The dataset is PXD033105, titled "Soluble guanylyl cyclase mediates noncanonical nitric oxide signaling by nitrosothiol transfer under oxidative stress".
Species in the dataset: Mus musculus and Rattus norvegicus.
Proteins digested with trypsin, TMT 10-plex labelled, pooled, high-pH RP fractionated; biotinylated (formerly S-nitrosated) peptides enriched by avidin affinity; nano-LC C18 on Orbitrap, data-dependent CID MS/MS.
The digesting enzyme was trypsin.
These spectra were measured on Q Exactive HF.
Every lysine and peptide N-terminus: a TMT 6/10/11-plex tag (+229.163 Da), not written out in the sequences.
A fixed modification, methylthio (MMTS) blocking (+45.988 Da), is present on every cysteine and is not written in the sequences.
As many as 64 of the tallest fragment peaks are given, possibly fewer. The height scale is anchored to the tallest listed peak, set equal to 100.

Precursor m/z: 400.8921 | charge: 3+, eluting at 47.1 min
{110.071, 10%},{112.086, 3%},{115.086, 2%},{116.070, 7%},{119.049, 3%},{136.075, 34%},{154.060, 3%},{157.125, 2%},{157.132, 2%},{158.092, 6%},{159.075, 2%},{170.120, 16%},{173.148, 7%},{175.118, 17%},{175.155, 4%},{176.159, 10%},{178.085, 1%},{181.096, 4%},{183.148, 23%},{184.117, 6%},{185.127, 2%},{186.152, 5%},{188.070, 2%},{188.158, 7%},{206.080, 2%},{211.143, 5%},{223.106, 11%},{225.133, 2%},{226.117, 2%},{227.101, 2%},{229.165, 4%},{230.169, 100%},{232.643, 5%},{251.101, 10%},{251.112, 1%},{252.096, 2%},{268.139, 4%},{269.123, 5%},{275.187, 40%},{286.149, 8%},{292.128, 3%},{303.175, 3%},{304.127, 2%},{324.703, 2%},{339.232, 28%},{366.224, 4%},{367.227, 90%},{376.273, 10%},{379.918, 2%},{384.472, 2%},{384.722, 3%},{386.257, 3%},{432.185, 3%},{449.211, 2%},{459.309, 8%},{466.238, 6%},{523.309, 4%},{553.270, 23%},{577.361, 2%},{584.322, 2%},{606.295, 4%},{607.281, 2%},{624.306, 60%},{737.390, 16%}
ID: HPLASYQR - confident
Modifications: only the fixed ones
Precursor error: -5.8 ppm
Share of listed intensity explained: 73%
Backbone bonds with an ion: 7 of 7
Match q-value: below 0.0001
Source protein: CD48 antigen (Cd48, P10252)
Protein positions: 46-53
Order taken from the database: none
Marked peaks: 175.118 y1+, 303.175 y2+, 466.238 y3+, 553.270 y4+, 624.306 y5+, 737.390 y6+, 367.227 b1+, 184.117 b1++, 232.643 b2++, 577.361 b3+, 324.703 b4++, 158.092 y1-NH3+, 286.149 y2-NH3+, 449.211 y3-NH3+, 606.295 y5-H2O+, 607.281 y5-NH3+, 339.232 a1+, 157.132 LA-CO internal, 159.075 AS internal, 183.148 PL-CO internal, 185.127 LA internal, 211.143 PL internal, 223.106 SY-CO internal, 251.101 SY internal, 292.128 YQ internal, 110.071 imm(H), 112.086 imm(R-NH3), 136.075 imm(Y), 230.169 intact tag